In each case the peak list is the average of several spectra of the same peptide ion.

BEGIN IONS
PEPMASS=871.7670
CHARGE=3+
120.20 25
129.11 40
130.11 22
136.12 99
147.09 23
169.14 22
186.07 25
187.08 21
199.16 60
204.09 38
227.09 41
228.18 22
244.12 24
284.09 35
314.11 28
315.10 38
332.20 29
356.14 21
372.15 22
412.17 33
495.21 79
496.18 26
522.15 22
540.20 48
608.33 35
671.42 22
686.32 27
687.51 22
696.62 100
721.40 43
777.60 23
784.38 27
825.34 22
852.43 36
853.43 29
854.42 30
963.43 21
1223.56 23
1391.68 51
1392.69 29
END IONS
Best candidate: IIETTQGQSTYPADQQMLIYQGK (99%)
Explained intensity: 73%
Backbone bonds with an ion: 13 of 22
Annotated peaks: y1 +K at 147.09 | y2 +G at 204.09 | y3 +Q at 332.20 | y4 +Y at 495.21 | y5 +I at 608.33 | y6 +L at 721.40 | y7 +M at 852.43 | y10 +DQQ at 1223.56 | y12 +PA at 1391.68 | y12^2 at 696.62 | b2 +II at 227.09 | b3 +E at 356.14 | b6 +TTQ at 686.32 | b7^2 +G at 372.15 | y1-H2O at 129.11 | y2-H2O at 186.07 | y3-H2O at 314.11 | y3-NH3 at 315.10 | y8-NH3 at 963.43 | b5-H2O at 540.20 | b8-NH3 at 854.42 | a2 at 199.16 | imm(Y) at 136.12 | y4 13C at 496.18 | y12 13C at 1392.69

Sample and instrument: Organism(s): Zea mays. Fragmentation technique: HCD. Expect fragment mass errors of up to 0.5 m/z.